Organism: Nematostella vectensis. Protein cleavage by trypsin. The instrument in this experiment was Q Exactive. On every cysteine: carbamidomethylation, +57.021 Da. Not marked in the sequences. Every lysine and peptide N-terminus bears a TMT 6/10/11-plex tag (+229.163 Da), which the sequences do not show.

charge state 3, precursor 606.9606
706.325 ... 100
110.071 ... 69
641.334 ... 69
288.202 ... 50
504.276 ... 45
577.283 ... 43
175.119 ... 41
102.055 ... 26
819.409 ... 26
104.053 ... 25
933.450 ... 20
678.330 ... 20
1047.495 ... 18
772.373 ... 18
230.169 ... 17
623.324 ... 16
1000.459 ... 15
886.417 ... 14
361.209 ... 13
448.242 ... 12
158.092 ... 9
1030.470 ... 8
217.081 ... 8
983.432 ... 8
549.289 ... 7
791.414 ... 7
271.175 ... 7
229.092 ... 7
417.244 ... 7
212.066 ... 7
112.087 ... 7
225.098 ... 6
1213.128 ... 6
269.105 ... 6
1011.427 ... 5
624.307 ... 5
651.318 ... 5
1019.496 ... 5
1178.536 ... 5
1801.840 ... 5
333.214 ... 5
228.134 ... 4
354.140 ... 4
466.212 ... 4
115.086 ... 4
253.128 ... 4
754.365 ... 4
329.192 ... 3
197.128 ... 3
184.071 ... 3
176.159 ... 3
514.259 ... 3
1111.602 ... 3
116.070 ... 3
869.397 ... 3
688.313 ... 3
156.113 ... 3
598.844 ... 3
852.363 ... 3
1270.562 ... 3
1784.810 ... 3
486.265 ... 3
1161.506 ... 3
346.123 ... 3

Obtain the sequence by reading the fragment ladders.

Neutral precursor mass: 1817.860 Da, from m/z 606.9606 at charge 3+.

Starting from water plus a proton (19.018), the y series reads from the C-terminus:
y1 175.119: +156.101 = R
y2 288.202: +113.083 = L/I
y3 417.244: +129.042 = E
y4 504.276: +87.032 = S
y5 641.334: +137.058 = H
y6 772.373: +131.039 = M
y7 886.417: +114.044 = N
y8 1000.459: +114.042 = N
Whole peptide (MH+) minus the last y ion: 818.41 = a gap, left open

Beginning at a proton (1.007), read the b ions from the N-terminus:
b1 361.209: +360.202 = M with the terminal +229.16
b2 448.242: +87.033 = S
b3 577.283: +129.041 = E
b4 706.325: +129.042 = E
b5 819.409: +113.084 = L/I
b6 933.450: +114.041 = N
b7 1047.495: +114.045 = N
b8 1178.536: +131.041 = M

The spectrum matches MSEEINNMHSELR, whose calculated mass is 1817.860 Da. The ladders do not distinguish L from I.

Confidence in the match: confident
Fragment annotation: y1 175.12, y2 288.20, y3 417.24, y4 504.28, y5 641.33, y6 772.37, y7 886.42, y8 1000.46, b1 361.21, b2 448.24, b3 577.28, b4 706.33, b5 819.41, b6 933.45, b7 1047.50, b8 1178.54, y1-NH3 158.09, y2-NH3 271.18, y4-H2O 486.27, y5-H2O 623.32, y5-NH3 624.31, y6-H2O 754.37, y7-NH3 869.40, y8-NH3 983.43, b4-H2O 688.31, b7-NH3 1030.47, b8-NH3 1161.51, a1 333.21, a3 549.29, a4 678.33, a5 791.41, a7 1019.50, int(SE) 217.08, int(HS) 225.10, int(IN) 228.13, int(NN) 229.09, int(MH) 269.11, int(SEE) 346.12, int(HSE) 354.14, imm E 102.06, imm M 104.05, imm H 110.07, imm R-NH3 112.09, whole tag 230.17